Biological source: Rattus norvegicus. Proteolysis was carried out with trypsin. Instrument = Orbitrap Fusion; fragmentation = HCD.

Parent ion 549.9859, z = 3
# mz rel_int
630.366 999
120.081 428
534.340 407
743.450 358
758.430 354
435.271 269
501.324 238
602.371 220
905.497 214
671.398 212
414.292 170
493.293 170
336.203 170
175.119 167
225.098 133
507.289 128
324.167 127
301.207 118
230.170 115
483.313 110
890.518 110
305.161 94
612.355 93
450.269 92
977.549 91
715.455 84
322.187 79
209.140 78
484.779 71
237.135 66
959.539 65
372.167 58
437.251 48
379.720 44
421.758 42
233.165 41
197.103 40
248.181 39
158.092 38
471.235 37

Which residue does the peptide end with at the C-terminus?
Residue: arginine (R).

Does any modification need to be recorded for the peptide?
Reportable modification: yes; a TMT 6/10/11-plex tag on the N-terminus.

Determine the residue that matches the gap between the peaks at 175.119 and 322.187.
A gap of 147.068 fits phenylalanine (F), residue mass 147.068.

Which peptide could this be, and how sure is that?
[TMT6plex]-ALSEIFSHVLFR (99%)

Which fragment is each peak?
  120.081 immonium F
  158.092 y1-NH3
  175.119 y1
  197.103 internal SH-CO
  209.140 internal HV-CO
  225.098 internal SH
  230.170 tag ion
  237.135 internal HV
  301.207 b1
  305.161 y2-NH3
  322.187 y2
  324.167 internal SHV
  336.203 y5++
  372.167 internal FSH
  379.720 y6++
  414.292 b2
  435.271 y3
  437.251 internal SHVL
  471.235 internal FSHV
  483.313 b3-H2O
  501.324 b3
  534.340 y4
  602.371 a4
  612.355 b4-H2O
  630.366 b4
  671.398 y5
  715.455 a5
  743.450 b5
  758.430 y6
  890.518 b6
  905.497 y7
  959.539 b7-H2O
  977.549 b7

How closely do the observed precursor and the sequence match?
Theoretical m/z = 549.9855, thus error = +0.7 ppm.